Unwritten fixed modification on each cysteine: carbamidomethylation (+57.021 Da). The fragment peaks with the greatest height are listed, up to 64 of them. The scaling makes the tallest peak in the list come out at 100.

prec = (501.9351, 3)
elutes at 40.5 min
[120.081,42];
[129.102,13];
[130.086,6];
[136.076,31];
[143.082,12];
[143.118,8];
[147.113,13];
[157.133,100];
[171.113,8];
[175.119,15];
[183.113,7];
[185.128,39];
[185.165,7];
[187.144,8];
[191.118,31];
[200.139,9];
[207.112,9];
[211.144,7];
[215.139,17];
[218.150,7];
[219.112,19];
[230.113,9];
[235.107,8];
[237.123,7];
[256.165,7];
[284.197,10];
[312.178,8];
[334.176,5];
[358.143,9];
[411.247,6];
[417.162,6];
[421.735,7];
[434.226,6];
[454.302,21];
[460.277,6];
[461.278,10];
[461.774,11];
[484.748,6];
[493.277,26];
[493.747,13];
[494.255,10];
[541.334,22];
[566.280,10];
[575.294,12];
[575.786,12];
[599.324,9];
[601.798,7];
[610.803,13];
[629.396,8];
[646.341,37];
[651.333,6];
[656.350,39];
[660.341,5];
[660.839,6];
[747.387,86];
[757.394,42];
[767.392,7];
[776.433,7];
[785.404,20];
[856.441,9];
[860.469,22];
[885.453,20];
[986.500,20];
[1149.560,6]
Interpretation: AIVAYTQTGSTVHR
Match confidence: 0.99
PTMs: none; Elemental formula: C65H106N20O21; Calculated mass: 1502.7841 Da; Error: -0.4 ppm; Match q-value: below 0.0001; Precursor neutral mass: 1502.783 Da; Residues whose order the peaks leave open: A1-I2, S10-T11
Explained peaks:
[120.081,42] [unknown];
[129.102,13] [unknown];
[130.086,6] [unknown];
[136.076,31] [immonium Y];
[143.082,12] [unknown];
[143.118,8] [internal VA-CO];
[147.113,13] [unknown];
[157.133,100] [a2];
[171.113,8] [internal VA];
[175.119,15] [y1];
[183.113,7] [unknown];
[185.128,39] [b2];
[185.165,7] [unknown];
[187.144,8] [unknown];
[191.118,31] [unknown];
[200.139,9] [unknown];
[207.112,9] [internal AY-CO];
[211.144,7] [unknown];
[215.139,17] [unknown];
[218.150,7] [unknown];
[219.112,19] [unknown];
[230.113,9] [internal TQ];
[235.107,8] [internal AY];
[237.123,7] [unknown];
[256.165,7] [unknown];
[284.197,10] [b3];
[312.178,8] [y2];
[334.176,5] [internal VAY];
[358.143,9] [unknown];
[411.247,6] [y3];
[417.162,6] [unknown];
[421.735,7] [unknown];
[434.226,6] [y8-H2O++];
[454.302,21] [unknown];
[460.277,6] [unknown];
[461.278,10] [unknown];
[461.774,11] [unknown];
[484.748,6] [y9-H2O++];
[493.277,26] [unknown];
[493.747,13] [y9++];
[494.255,10] [unknown];
[541.334,22] [unknown];
[566.280,10] [y10-H2O++];
[575.294,12] [unknown];
[575.786,12] [unknown];
[599.324,9] [y5];
[601.798,7] [y11-H2O++];
[610.803,13] [y11++];
[629.396,8] [unknown];
[646.341,37] [unknown];
[651.333,6] [y12-H2O++];
[656.350,39] [y6];
[660.341,5] [y12++];
[660.839,6] [y12++ M+1];
[747.387,86] [unknown];
[757.394,42] [y7];
[767.392,7] [unknown];
[776.433,7] [unknown];
[785.404,20] [unknown];
[856.441,9] [unknown];
[860.469,22] [unknown];
[885.453,20] [y8];
[986.500,20] [y9];
[1149.560,6] [y10]
Likely co-fragmented peptide: AALTADEIAK, 2+, precursor 501.78. Ions: 143.082 is b2 | 147.113 is y1 | 218.150 is y2 | 256.165 is b3 | 460.277 is y4 | 646.341 is y6 | 747.387 is y7 | 785.404 is b8 | 856.441 is b9 | 860.469 is y8

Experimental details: Sample details: organism: human gut microbiota; material: fecal microbes (stool). Digested with trypsin. Run on Orbitrap Fusion, fragmented with HCD.